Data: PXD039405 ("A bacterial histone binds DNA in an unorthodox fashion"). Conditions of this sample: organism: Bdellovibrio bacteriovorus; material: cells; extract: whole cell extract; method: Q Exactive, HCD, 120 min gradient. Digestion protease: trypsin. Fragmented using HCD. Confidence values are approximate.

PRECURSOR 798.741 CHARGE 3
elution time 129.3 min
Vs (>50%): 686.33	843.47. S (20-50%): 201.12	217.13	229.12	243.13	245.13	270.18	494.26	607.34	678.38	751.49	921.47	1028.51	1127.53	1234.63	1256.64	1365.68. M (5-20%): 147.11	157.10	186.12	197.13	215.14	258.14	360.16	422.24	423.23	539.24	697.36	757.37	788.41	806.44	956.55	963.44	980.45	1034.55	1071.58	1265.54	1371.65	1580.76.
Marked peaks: y1 (147.11) | y7 (843.47) | y7^2+ (422.24) | y8 (956.55) | y9 (1071.58) | y10 (1234.63) | y11 (1365.68) | b2 (157.10) | b3 (270.18) | int MLD (360.16) | int PSK[Carbamidomethyl]NNV (697.36)
Assignment: GVLETAMLDVMYDIPSK[Carbamidomethyl]NNVK, 35%; alternatively none of these, 65%
Observed mass: 2393.201 Da